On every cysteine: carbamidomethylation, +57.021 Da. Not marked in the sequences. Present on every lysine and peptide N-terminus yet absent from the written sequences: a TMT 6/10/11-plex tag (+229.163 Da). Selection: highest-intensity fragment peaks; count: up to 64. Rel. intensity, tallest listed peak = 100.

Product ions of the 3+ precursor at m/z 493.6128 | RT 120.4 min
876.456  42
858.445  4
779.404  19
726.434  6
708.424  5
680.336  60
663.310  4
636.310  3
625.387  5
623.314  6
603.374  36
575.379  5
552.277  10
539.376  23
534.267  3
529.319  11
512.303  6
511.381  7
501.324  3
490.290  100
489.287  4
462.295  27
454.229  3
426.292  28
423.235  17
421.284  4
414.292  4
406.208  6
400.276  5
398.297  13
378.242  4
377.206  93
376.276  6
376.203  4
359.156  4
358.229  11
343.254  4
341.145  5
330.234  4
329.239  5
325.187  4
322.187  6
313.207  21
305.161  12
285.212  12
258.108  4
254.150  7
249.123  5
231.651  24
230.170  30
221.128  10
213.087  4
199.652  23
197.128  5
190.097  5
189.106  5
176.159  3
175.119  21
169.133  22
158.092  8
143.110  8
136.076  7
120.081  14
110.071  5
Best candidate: M(ox)ILPVGAETFR (confident)
Molecular formula: C64[13C]4H112N15[15N]O18S | Monoisotopic mass: 1477.8166 Da | Error: -0.0 ppm | Source protein: phosphopyruvate hydratase (ENO1, A0A0B8RSY9) | Precursor neutral mass: 1477.817 Da | Cleavage: one end was not made by the enzyme
Fragment annotation:
mz,ion
490.29,b2
377.21,b1
680.34,y6
876.46,y8
603.37,b3
230.17,cleaved tag
426.29,b2-CH4SO
462.30,a2
539.38,b3-CH4SO
169.13,int PV-CO
175.12,y1
779.40,y7
423.24,y3
120.08,imm(F)
305.16,y2-NH3
221.13,int TF-CO
552.28,y4
158.09,y1-NH3
254.15,int PVG
322.19,y2
623.31,y5
406.21,y3-NH3
197.13,int PV
575.38,a3
249.12,int TF
359.16,int GAET
258.11,int GAE
858.45,y8-H2O
663.31,y6-NH3
325.19,int PVGA
534.27,y4-H2O
454.23,int PVGAE

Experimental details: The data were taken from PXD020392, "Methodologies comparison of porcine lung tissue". Taxon: Sus scrofa domesticus. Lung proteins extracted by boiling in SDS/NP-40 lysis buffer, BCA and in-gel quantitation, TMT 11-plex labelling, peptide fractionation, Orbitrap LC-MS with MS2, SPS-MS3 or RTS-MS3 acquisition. Digestion of the proteins employed trypsin. Mass spectrometer Orbitrap Fusion Lumos, fragmentation HCD.